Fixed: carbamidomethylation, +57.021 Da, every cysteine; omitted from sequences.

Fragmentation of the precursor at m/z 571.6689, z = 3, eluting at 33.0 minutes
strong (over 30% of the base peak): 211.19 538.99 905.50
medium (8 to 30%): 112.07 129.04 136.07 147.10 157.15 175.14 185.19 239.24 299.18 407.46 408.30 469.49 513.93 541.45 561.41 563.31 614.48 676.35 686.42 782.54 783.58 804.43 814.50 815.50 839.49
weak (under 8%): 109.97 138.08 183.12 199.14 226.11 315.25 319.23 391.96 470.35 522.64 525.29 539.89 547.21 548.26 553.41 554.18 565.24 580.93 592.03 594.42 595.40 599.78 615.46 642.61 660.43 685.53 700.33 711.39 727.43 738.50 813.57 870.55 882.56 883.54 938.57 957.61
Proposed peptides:
* RQANVAAQVLHPLPAK	0.90
Modifications: none
Elemental formula: C76H129N25O20
Theoretical neutral mass: 1711.9846 Da
Precursor mass error: +0.2 ppm
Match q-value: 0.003
Measured neutral mass: 1711.985 Da
Residues whose order the peaks leave open: R1-A7, L10-H11, P12-L13, P14-A15
Peaks accounted for: a1 or y1-H2O (129.04); y1 (147.10); y3 (315.25); y5 (525.29); b7 (711.39); b8 (839.49); b9 (938.57)

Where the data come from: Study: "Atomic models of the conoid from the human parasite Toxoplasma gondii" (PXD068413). Sample from Toxoplasma gondii. Enzyme used for proteolysis: trypsin. The mass spectrometer used for acquisition was Orbitrap Eclipse. MS2 resolution: low (0.5 m/z tolerance).